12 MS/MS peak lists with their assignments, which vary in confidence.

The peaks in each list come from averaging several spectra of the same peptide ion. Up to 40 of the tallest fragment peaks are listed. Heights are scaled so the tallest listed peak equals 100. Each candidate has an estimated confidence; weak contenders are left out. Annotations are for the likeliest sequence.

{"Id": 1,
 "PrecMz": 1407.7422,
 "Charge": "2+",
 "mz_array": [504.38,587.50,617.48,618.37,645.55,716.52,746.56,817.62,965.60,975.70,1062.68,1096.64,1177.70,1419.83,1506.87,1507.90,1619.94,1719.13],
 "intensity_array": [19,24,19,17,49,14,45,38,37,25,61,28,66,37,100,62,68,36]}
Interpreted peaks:
  1506.87 y15
  1619.94 y16
  1177.70 y12
  1507.90 y15+i
  1062.68 y11
  645.55 y6
  746.56 y7
  817.62 y8
  965.60 b9-18
  1419.83 y14
  1719.13 y17
  1096.64 b10
  975.70 y10
  587.50 b6-18
Rank 1: SYIALGSYQLVISEIDSSAATSLQAVK
Probability correct: 0.90
Molecular formula: C125H204N30O43
Cleavages seen: 10 of 26

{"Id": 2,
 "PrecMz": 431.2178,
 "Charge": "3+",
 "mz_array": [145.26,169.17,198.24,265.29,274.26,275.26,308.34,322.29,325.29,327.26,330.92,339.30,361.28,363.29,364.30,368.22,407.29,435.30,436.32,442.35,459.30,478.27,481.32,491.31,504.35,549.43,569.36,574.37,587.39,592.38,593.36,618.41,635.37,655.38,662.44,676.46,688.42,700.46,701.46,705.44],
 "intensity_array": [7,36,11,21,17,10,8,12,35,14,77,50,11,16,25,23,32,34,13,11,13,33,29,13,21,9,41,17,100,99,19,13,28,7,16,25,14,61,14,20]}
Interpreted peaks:
  587.39 y5
  592.38 b6
  700.46 y6
  325.29 y3-18
  705.44 b7
  593.36 b6+i
  574.37 b6-18
  701.46 y6+i
Rank 1: TGHAPQLEDPAR
Probability correct: 0.60

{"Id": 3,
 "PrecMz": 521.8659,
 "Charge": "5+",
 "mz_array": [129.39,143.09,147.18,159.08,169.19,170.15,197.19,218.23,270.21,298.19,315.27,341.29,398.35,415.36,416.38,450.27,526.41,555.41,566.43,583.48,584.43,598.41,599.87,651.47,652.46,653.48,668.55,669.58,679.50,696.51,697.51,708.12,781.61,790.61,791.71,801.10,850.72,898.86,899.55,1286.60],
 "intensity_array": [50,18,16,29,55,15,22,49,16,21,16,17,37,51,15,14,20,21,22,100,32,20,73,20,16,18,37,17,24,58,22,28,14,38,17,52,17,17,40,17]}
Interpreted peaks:
  583.48 b6
  599.87 y15^3
  696.51 b7
  801.10 y13^2
  218.23 y2
  899.55 y8
  668.55 a7
  398.35 b4
  584.43 b6+i
  159.08 W immonium
  708.12 y12^2
  679.50 b7-17
  697.51 b7+i
  566.43 b6-17
  555.41 a6
  651.47 b12-18^2
  598.41 y5
  526.41 b5
  1286.60 y11
  898.86 y15^2
  341.29 b3
  850.72 y14^2
  147.18 y1
  270.21 b2
  315.27 y3-18
  781.61 a8
  450.27 y8^2
Rank 1: RLAGQGILPVWKEEEGEDHQDAK
Probability correct: 0.99
Molecular formula: C113H177N33O38
Cleavages seen: 15 of 22

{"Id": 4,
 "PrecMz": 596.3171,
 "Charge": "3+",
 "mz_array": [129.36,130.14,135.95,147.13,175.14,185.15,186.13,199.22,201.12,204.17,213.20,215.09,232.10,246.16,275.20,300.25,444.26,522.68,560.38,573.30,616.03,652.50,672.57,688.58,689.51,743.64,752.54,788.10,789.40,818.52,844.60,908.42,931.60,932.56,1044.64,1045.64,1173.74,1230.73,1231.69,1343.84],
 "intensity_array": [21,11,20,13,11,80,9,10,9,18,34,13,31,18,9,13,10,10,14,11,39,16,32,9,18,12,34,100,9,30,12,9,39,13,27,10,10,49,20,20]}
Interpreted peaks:
  788.10 y14^2
  185.15 a2
  1230.73 y11
  616.03 y11^2
  931.60 y8
  752.54 y13^2
  213.20 b2
  672.57 y12^2
  818.52 y7
  1044.64 y9
  1343.84 y12
  1231.69 y11+i
  204.17 y2
  689.51 y6
  560.38 y5
  147.13 y1
  932.56 y8+i
  743.64 y13-18^2 or b7
  844.60 y15^2
  1173.74 y10
  1045.64 y9+i
  522.68 y9^2
  444.26 b4
  275.20 y3
Rank 1: VIAC(cam)IGELLEEREAGK
Probability correct: 0.99
Molecular formula: C76H131N21O26S
Cleavages seen: 14 of 15

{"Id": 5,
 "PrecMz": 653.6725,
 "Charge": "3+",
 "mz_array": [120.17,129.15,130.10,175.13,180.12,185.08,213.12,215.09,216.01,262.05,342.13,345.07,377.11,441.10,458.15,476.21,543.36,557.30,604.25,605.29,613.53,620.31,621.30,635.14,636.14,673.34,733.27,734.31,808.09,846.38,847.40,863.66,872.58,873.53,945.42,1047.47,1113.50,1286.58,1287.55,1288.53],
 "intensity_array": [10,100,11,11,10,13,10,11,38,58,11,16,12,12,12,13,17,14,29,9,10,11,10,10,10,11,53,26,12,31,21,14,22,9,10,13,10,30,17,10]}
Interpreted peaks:
  262.05 y2
  733.27 y6
  216.01 b2
  846.38 y7
  1286.58 y11
  604.25 y5
  734.31 y6+i
  872.58 y15^2
  847.40 y7+i
  1287.55 y11+i
  345.07 b3
  557.30 b10^2
  476.21 y4
  441.10 b4-17
  808.09 y14^2
  377.11 y3
  458.15 b4 or y4-18
  673.34 b6
  175.13 y1
  1113.50 b10
  945.42 y8
  605.29 y5+i
Rank 1: SKELSKPDEVIEQVDSR
Probability correct: 0.99
Molecular formula: C82H139N23O32
Cleavages seen: 11 of 16

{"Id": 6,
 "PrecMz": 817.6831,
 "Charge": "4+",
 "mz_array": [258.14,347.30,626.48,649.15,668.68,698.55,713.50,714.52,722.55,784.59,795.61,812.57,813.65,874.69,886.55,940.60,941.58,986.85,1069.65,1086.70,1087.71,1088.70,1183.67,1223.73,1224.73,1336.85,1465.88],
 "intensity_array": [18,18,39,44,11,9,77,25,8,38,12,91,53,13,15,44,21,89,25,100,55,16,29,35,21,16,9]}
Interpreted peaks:
  1086.70 y10
  812.57 b7
  986.85 y17^2
  713.50 b6
  1087.71 y10+i
  813.65 b7+i
  940.60 b8
  649.15 b11^2
  626.48 b5
  784.59 a7
  1223.73 y11
  1183.67 b10
  714.52 b6+i
  1069.65 b9
  941.58 b8+i
  1224.73 y11+i
  347.30 y3
  1336.85 y12
  874.69 y8
  795.61 b7-17
  1465.88 y13
Rank 1: RIVEQSVQENLTEYLELHPDVLDSILSK
Probability correct: 0.90
Molecular formula: C144H235N37O49
Cleavages seen: 13 of 27

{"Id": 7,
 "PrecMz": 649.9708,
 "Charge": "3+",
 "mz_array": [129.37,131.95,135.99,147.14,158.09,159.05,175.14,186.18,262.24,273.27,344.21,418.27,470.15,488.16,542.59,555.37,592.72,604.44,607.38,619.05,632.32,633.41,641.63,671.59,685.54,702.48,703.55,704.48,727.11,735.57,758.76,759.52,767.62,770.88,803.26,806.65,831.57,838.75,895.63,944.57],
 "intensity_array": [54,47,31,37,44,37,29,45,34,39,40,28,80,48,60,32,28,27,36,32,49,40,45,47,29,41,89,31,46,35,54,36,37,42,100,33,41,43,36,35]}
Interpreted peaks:
  803.26 y13^2
  703.55 y11^2
  838.75 y14^2
  702.48 y5
  831.57 y6
  344.21 b4
  273.27 b3
  147.14 y1
  767.62 y12^2
  895.63 y15^2
  944.57 y7
  262.24 y2
  555.37 y4
  685.54 y5-17
  418.27 y3
Rank 1: SANAAQANM(ox)ELEFHRN(deam)K
Probability correct: 0.99
Molecular formula: C80H126N26O29S
Cleavages seen: 12 of 16

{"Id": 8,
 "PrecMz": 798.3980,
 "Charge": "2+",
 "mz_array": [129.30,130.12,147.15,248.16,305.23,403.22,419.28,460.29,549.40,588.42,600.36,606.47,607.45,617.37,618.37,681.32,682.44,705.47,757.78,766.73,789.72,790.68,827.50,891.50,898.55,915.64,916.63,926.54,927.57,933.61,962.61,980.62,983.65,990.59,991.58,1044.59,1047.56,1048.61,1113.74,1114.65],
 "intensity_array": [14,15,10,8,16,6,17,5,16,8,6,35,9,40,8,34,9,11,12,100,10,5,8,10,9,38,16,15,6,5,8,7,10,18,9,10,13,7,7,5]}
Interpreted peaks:
  915.64 y9
  606.47 y6
  681.32 b5
  990.59 b8
  419.28 b3
  549.40 y5
  916.63 y9+i
  305.23 y3
  130.12 y1-17
  129.30 a1 or y1-18
  1047.56 b9
  705.47 y7
  147.15 y1
  891.50 b7
  789.72 precursor-18^2
  607.45 y6+i
  898.55 y9-17
  682.44 b5+i
  991.58 b8+i
  248.16 y2
  962.61 a8
  588.42 y6-18
  1048.61 b9+i
Rank 1: RFDM(ox)DPLVGPFGTK
Probability correct: 0.99
Molecular formula: C72H110N18O21S
Cleavages seen: 8 of 13

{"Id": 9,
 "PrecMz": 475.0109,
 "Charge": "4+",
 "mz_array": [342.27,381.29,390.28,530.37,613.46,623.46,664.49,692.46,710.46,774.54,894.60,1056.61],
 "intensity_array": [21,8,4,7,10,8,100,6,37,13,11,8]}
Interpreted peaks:
  710.46 b7-18
  774.54 y7-18
  613.46 a6
  381.29 b4
  1056.61 y9
  623.46 b6-18
Rank 1: VHSGFLSLYTEPPKPPK
Probability correct: 0.60

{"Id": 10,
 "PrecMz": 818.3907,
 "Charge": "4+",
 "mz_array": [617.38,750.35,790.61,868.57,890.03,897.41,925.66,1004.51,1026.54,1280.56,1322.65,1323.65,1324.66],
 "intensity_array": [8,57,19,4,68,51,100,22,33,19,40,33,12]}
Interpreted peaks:
  925.66 b20^2
  890.03 b19^2
  750.35 y8
  897.41 y9
  1322.65 y14
  1323.65 y14+i
  1280.56 b28-18^2
  790.61 b16^2
  617.38 b12^2 or b20^3
Rank 1: SPLDDDGHGTHTSSTAAGAAVPGASLFGFAAGTAR
Probability correct: 0.60

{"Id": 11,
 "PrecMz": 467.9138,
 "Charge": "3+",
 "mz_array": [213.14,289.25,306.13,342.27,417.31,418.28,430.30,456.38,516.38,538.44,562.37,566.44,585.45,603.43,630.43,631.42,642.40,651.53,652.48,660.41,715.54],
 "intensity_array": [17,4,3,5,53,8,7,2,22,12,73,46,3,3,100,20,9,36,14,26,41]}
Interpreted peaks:
  630.43 b5
  562.37 y5
  417.31 b3
  516.38 b4
  631.42 b5+i
  642.40 y6-17
  418.28 b3+i
  430.30 y4-17
  289.25 y2
Rank 1: RLM(ox)VNLPDASNR
Probability correct: 0.98
Molecular formula: C57H100N20O19S
Cleavages seen: 5 of 11

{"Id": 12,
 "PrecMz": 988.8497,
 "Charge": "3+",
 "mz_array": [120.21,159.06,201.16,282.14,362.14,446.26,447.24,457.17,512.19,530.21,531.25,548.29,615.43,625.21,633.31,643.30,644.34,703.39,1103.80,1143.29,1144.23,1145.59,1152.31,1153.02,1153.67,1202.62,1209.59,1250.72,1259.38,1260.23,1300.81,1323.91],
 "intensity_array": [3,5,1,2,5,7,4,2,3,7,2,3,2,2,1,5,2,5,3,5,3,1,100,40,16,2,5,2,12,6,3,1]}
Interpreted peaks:
  1152.31 y22^2
  446.26 y4
  530.21 b5-18
  703.39 y7
  159.06 a2
  643.30 b6-18
  447.24 b4
  548.29 b5
  644.34 b6-18+i
  531.25 b5-18+i
Rank 1: SVIM(ox)TIPSYVASN(deam)ILRPLSSDAADALSR
Probability correct: 0.90
Molecular formula: C128H214N34O44S
Cleavages seen: 5 of 27

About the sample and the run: Source organism: Zea mays. Fragmentation method: HCD. The fragment scans are low resolution (about ±0.5 m/z).